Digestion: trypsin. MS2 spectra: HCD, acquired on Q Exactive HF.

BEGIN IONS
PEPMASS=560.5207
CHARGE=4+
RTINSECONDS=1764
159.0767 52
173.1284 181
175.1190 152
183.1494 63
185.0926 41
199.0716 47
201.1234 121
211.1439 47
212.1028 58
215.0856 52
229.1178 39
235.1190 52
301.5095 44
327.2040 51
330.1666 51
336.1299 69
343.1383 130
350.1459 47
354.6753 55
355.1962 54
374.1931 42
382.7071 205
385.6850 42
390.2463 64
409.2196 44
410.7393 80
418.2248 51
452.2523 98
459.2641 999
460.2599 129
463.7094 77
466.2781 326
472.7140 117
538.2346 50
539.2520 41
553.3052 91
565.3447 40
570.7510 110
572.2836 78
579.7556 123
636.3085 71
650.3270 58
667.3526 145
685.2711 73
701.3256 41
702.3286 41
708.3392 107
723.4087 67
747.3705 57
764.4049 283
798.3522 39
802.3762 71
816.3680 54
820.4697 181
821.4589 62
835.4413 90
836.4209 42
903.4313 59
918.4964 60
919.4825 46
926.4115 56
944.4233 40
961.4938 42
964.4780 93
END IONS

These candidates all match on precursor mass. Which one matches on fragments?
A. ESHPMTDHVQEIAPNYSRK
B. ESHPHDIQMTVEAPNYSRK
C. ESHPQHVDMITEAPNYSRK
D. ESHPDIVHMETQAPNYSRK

Final answer: B, ESHPHDIQMTVEAPNYSRK. Looking at matched b and y ions, we get 7 for A, 12 for B, 8 for C and 7 for D.

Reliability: 0.99
Fragment assignments: 764.4049 y6 | 382.7071 y6^2 | 667.3526 y5 | 343.1383 b6-H2O^2 | 579.7556 b10-H2O^2 | 472.7140 b8^2 | 964.4780 y8 | 553.3052 y4 | 835.4413 y7 | 463.7094 b8-H2O^2 | 685.2711 b6-H2O | 336.1299 b3-H2O | 390.2463 y3 | 650.3270 y5-NH3 | 926.4115 b8-H2O | 816.3680 b7 | 330.1666 int(TVE) | 418.2248 y7^2 | 538.2346 b9^2 | 350.1459 int(PHD) | 199.0716 b2-H2O | 409.2196 y7-H2O^2 | 374.1931 y6-NH3^2 | 944.4233 b8 | 798.3522 b7-H2O